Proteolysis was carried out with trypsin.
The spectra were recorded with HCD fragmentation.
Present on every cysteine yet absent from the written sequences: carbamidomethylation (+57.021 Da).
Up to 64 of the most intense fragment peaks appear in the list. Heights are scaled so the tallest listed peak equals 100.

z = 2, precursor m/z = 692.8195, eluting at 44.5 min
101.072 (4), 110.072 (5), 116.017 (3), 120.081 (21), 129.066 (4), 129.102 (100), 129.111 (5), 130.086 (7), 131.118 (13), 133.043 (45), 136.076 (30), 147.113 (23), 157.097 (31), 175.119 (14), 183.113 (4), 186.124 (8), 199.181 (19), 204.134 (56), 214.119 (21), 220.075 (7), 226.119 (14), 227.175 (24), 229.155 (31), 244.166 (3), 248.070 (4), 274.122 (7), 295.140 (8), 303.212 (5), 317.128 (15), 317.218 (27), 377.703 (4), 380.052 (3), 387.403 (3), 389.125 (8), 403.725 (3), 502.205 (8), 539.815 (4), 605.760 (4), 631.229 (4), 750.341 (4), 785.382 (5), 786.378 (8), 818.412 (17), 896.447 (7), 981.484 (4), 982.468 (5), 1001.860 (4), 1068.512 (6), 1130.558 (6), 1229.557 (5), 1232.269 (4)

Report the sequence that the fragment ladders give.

The precursor sits at m/z 692.8195 with charge 2+, so the neutral mass is 1383.624 Da.

y series read C-terminus first; origin at water plus a proton (19.018):
y1 147.113: +128.095 = K
y2 204.134: +57.021 = G
y3 317.218: +113.084 = L/I
y? 818.412: +501.194 = residues not identified by this step
y? 981.484: +163.072 = Y
y? 1068.512: +87.028 = S
The last y ion falls 316.12 short of MH+, which corresponds to maybe C(+57.02) + R; order not shown

The b-ion series, read from the N-terminus, with a start of 1.007 (one proton):
b? 157.097: +156.090 = maybe R, or G + V; order not shown
b? 317.128: +160.031 = C(+57.02)

These steps get as far as <156.090>CSY<501.194>LGK, leaving the gaps open. Leu and Ile weigh the same, so both are written L.

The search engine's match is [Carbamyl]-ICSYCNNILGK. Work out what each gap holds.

156.090: [Carbamyl]-I, 156.090 by calculation
501.194: C[Carbamidomethyl]NNI, 501.201 by calculation
The whole peptide comes to 1383.628 Da, against 1383.624 measured.

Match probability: 99%
Peak identities:
- y1, 147.113
- y2, 204.134
- y3, 317.218
- y7, 818.412
- y8, 981.484
- y9, 1068.512
- b1, 157.097
- b2, 317.128
- y1-NH3, 130.086
- y2-H2O, 186.124
- a1, 129.102
- internal IL-CO, 199.181
- internal CS-CO, 220.075
- internal IL, 227.175
- internal CS, 248.070
- internal CNN, 389.125
- internal CNNI, 502.205
- Imm-C(cam), 133.043
- Imm-Y, 136.076